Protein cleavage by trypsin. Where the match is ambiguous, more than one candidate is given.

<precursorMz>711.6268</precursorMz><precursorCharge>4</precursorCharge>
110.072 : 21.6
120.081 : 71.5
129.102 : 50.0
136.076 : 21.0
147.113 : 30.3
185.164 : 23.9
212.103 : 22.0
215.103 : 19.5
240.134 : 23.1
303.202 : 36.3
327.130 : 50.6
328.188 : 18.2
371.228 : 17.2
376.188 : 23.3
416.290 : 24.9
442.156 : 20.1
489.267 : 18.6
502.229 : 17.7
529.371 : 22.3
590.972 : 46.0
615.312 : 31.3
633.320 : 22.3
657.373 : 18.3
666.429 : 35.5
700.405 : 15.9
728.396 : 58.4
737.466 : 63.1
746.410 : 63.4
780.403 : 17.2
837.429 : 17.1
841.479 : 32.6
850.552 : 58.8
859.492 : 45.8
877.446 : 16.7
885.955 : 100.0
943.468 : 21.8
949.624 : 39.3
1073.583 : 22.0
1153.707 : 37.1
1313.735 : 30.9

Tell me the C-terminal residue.
K (lysine).

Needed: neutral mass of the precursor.
Neutral mass: 2842.478 Da; formula: (m/z − 1.00728) × 4.

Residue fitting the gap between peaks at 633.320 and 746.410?
Observed difference: 113.090. Matching residue: leucine or isoleucine (L/I). Residue mass: 113.084.

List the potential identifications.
{"EKFDLLLVDPNDMC(+57.02)GFVIAHLLGVK": "99%"}

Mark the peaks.
* 885.955 = y16^2+
* 120.081 = immonium F
* 746.410 = b6
* 737.466 = y7
* 850.552 = y8
* 728.396 = b6-H2O
* 327.130 = int(DPN)
* 129.102 = y1-H2O
* 590.972 = y16^3+
* 859.492 = b7
* 949.624 = y9
* 1153.707 = y11
* 303.202 = y3
* 666.429 = y6
* 841.479 = b7-H2O
* 615.312 = b5-H2O
* 1313.735 = y12
* 147.113 = y1
* 416.290 = y4
* 376.188 = int(FDL)
* 240.134 = b2-H2O
* 633.320 = b5
* 529.371 = y5
* 1073.583 = b9
* 212.103 = int(PN)
* 943.468 = y17^2+
* 110.072 = immonium H
* 442.156 = int(DPND)
* 215.103 = int(VD)
* 489.267 = int(FDLL)
* 657.373 = y12^2+
* 328.188 = int(LVD)
* 502.229 = b4-H2O
* 780.403 = y14^2+
* 837.429 = y15^2+
* 877.446 = y16-NH3^2+

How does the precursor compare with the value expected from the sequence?
The calculated m/z is 711.6263, so the error is +0.7 ppm.

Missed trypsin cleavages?
Uncut after K2; total 1.